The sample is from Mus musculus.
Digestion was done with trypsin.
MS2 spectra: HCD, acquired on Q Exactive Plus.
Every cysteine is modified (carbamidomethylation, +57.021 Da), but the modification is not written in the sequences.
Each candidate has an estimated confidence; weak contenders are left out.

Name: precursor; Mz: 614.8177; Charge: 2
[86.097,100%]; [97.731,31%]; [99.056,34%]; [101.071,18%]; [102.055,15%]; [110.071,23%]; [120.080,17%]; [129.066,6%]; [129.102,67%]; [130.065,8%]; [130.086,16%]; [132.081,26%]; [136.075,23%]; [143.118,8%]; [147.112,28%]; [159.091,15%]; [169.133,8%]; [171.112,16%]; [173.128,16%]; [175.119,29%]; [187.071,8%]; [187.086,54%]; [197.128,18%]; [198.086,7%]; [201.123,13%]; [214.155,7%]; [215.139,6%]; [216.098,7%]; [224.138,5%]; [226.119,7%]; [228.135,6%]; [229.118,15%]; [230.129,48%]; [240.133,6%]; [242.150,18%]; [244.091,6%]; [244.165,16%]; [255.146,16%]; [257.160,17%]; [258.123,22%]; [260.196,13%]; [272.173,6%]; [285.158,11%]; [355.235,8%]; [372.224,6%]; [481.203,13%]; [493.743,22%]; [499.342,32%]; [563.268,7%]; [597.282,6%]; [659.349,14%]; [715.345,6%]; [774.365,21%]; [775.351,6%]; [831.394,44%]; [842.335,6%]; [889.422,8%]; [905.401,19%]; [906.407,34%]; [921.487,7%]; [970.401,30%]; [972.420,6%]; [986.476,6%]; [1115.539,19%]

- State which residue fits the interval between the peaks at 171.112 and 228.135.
  Gap of 57.023 observed, consistent with residue mass 57.021 for glycine (G).

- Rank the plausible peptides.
    IGGGLGDAADVQR (prob. 99%)

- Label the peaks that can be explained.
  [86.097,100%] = imm. L/I; [97.731,31%] = ?; [99.056,34%] = ?; [101.071,18%] = imm. Q; [102.055,15%] = ?; [110.071,23%] = ?; [120.080,17%] = ?; [129.066,6%] = ?; [129.102,67%] = ?; [130.065,8%] = ?; [130.086,16%] = ?; [132.081,26%] = ?; [136.075,23%] = ?; [143.118,8%] = a2; [147.112,28%] = ?; [159.091,15%] = ?; [169.133,8%] = ?; [171.112,16%] = b2; [173.128,16%] = ?; [175.119,29%] = y1; [187.071,8%] = ?; [187.086,54%] = ?; [197.128,18%] = ?; [198.086,7%] = ?; [201.123,13%] = ?; [214.155,7%] = ?; [215.139,6%] = ?; [216.098,7%] = ?; [224.138,5%] = ?; [226.119,7%] = ?; [228.135,6%] = b3; [229.118,15%] = ?; [230.129,48%] = ?; [240.133,6%] = ?; [242.150,18%] = ?; [244.091,6%] = int. GDA; [244.165,16%] = ?; [255.146,16%] = ?; [257.160,17%] = a4; [258.123,22%] = ?; [260.196,13%] = ?; [272.173,6%] = ?; [285.158,11%] = b4; [355.235,8%] = ?; [372.224,6%] = ?; [481.203,13%] = ?; [493.743,22%] = ?; [499.342,32%] = ?; [563.268,7%] = ?; [597.282,6%] = ?; [659.349,14%] = y6; [715.345,6%] = ?; [774.365,21%] = y7; [775.351,6%] = ?; [831.394,44%] = y8; [842.335,6%] = ?; [889.422,8%] = ?; [905.401,19%] = ?; [906.407,34%] = ?; [921.487,7%] = ?; [970.401,30%] = ?; [972.420,6%] = ?; [986.476,6%] = ?; [1115.539,19%] = y12

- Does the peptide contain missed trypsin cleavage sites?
  No missed cleavages.